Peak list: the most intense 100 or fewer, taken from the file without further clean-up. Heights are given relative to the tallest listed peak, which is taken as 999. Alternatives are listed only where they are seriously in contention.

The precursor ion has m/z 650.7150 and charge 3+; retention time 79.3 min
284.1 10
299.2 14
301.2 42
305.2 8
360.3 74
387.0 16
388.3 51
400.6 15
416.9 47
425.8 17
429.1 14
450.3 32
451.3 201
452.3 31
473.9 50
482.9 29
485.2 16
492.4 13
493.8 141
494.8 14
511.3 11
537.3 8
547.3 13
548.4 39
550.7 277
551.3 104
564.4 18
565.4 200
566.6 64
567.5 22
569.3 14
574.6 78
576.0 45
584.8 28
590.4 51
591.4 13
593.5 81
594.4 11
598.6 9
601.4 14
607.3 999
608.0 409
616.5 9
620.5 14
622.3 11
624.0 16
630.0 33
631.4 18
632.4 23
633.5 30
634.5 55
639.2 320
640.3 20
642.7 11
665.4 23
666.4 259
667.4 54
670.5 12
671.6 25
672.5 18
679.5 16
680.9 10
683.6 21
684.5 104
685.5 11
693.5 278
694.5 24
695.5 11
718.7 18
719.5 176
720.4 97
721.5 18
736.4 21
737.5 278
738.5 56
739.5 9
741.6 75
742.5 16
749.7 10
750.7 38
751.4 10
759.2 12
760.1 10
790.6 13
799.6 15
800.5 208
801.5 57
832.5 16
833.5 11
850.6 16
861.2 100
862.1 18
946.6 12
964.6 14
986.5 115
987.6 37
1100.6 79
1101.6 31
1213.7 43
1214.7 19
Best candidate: [TMTpro]-GIDPIWNIATNK[TMTpro] (confidence 99%)
PTMs: a TMTpro tag on the N-terminus and a TMTpro tag on K12; Calculated monoisotopic mass: 1949.1231 Da; Error: +0.0 ppm; Explained intensity: 62%; Species: Homo sapiens; Termini: one end was not made by the enzyme
Fragment matches: 451.3 y1+, 565.4 y2+, 666.4 y3+, 737.5 y4+, 482.9 y6++, 576.0 y7++, 632.4 y8++, 590.4 b3+, 800.5 b5+, 986.5 b6+, 493.8 b6++, 1100.6 b7+, 550.7 b7++, 1213.7 b8+, 607.3 b8++, 693.5 b10++, 750.7 b11++, 548.4 y2-NH3+, 719.5 y4-H2O+, 684.5 b10-H2O++, 741.6 b11-H2O++, 452.3 y1+ 13C, 566.6 y2+ 13C, 591.4 b3+ 13C, 667.4 y3+ 13C, 801.5 b5+ 13C, 987.6 b6+ 13C, 1101.6 b7+ 13C, 1214.7 b8+ 13C

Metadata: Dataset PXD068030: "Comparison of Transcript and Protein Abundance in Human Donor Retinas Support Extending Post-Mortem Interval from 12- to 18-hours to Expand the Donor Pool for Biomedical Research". Organism(s): Homo sapiens. Sample conditions: material: retina (macular punch inferior to fovea); mixed in multiplex: post-mortem interval 12 h and 18 h, 7 donors; fraction: high pH fraction 32% acetonitrile. The protease here was trypsin. The measurements used Orbitrap Eclipse as the mass spectrometer and CID for fragmentation. Fragments were measured at unit resolution, so match them within 0.5 m/z.